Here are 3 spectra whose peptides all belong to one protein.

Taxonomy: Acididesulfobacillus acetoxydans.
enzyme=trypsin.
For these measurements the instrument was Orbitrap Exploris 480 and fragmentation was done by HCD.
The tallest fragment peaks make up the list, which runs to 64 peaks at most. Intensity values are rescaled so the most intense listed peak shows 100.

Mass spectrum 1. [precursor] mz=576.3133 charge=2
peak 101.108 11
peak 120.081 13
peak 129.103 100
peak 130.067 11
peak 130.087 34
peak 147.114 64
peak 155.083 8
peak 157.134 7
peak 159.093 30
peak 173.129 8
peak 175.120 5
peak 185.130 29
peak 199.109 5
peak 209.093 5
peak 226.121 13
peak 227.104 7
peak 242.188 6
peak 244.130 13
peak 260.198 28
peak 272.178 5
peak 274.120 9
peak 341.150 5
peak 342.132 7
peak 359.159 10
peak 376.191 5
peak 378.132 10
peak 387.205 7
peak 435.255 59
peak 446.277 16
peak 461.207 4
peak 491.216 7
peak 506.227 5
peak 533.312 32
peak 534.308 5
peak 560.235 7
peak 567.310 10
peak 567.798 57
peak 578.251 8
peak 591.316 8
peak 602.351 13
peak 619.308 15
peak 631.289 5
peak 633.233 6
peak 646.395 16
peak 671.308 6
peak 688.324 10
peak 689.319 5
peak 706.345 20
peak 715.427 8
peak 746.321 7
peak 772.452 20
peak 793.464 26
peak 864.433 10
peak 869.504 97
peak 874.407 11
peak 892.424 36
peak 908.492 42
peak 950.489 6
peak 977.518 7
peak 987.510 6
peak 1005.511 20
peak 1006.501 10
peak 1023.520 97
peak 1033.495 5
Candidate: KDDFLSWLK
Probability correct: 0.99
Peak identities:
101.108	a1
120.081	imm F
129.103	y1-H2O
130.087	y1-NH3
147.114	y1
159.093	imm W
226.121	b2-H2O
227.104	b2-NH3
242.188	y2-H2O
244.130	b2
260.198	y2
274.120	internal-SW
341.150	b3-H2O
342.132	b3-NH3
359.159	b3
376.191	internal-DFL
378.132	internal-DDF
387.205	internal-LSW
446.277	y3
491.216	internal-DDFL
506.227	b4
533.312	y4
567.310	precursor-H2O^2
567.798	precursor-NH3^2
591.316	a5
619.308	b5
646.395	y5
689.319	b6-NH3
706.345	b6
793.464	y6
864.433	a7
874.407	b7-H2O
892.424	b7
908.492	y7
977.518	a8
1005.511	b8
1006.501	y8-NH3
1023.520	y8

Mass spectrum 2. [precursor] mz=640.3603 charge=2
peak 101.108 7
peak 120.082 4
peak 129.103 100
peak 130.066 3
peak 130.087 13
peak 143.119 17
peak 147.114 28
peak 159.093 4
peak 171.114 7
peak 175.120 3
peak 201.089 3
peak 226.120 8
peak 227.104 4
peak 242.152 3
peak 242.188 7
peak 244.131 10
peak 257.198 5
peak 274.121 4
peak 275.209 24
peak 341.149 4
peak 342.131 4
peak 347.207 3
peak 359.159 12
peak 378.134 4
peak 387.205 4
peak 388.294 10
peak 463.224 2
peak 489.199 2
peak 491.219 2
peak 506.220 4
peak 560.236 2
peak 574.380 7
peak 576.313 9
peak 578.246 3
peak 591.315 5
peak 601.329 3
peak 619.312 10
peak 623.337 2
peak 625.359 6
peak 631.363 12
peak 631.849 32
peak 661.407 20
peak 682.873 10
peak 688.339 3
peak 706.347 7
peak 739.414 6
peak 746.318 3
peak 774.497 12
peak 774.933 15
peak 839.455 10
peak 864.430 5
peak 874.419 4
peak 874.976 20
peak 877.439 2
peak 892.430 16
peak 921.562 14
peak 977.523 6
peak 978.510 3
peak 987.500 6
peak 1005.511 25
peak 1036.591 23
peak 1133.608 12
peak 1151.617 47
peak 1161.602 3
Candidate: KDDFLSWLKK
Probability correct: 0.99
Peak identities:
101.108	a1
120.082	imm F
129.103	y1-H2O
130.087	y1-NH3
147.114	y1
159.093	imm W
226.120	b2-H2O
227.104	b2-NH3
242.188	internal-LK
244.131	b2
257.198	y2-H2O
274.121	internal-SW
275.209	y2
341.149	b3-H2O
342.131	b3-NH3
359.159	b3
378.134	internal-DDF
387.205	internal-LSW
388.294	y3
463.224	internal-DFLS
489.199	b4-NH3
491.219	internal-DDFL
574.380	y4
576.313	y9^2
591.315	a5
619.312	b5
631.849	precursor-NH3^2
661.407	y5
688.339	b6-H2O
706.347	b6
774.497	y6
864.430	a7
874.419	b7-H2O
892.430	b7
921.562	y7
977.523	a8
987.500	b8-H2O
1005.511	b8
1036.591	y8
1133.608	b9
1151.617	y9

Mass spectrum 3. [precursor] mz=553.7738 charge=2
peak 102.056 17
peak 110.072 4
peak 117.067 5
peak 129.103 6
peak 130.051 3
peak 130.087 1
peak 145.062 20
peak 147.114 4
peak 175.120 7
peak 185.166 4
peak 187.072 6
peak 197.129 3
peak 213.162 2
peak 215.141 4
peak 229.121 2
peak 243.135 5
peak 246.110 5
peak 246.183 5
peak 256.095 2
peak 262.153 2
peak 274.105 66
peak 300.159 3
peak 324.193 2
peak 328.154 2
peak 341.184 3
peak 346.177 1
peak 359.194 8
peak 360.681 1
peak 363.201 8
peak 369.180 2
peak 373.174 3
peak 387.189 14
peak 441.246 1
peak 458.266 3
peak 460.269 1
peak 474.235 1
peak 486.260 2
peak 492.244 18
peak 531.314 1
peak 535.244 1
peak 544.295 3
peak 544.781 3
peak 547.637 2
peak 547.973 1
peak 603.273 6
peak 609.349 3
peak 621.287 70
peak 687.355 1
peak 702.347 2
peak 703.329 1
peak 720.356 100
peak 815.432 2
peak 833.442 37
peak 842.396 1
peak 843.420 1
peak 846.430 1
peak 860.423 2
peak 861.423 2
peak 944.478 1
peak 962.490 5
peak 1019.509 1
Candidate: SGEIVEETSR
Probability correct: 0.99
Peak identities:
102.056	imm E
117.067	a2
145.062	b2
175.120	y1
185.166	internal-IV-CO
187.072	internal-GE
213.162	internal-IV
215.141	internal-EI-CO
229.121	internal-VE
243.135	internal-EI
246.110	a3
256.095	b3-H2O
262.153	y2
274.105	b3
300.159	internal-GEI
346.177	y3-NH3
359.194	a4
360.681	y6^2
363.201	y3
369.180	b4-H2O
387.189	b4
458.266	a5
474.235	y4-H2O
486.260	b5
492.244	y4
603.273	y5-H2O
621.287	y5
702.347	y6-H2O
703.329	y6-NH3
720.356	y6
815.432	y7-H2O
833.442	y7
944.478	y8-H2O
962.490	y8
1019.509	y9

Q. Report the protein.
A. 4Fe-4S ferredoxin-type, iron-sulphur binding domain protein (DEACI_4124, A0A8S0X1U4).

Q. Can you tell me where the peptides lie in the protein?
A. KDDFLSWLK (7-15), KDDFLSWLKK (7-16), SGEIVEETSR (76-85).

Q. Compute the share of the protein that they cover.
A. covered=20; length=343 residues; coverage=6%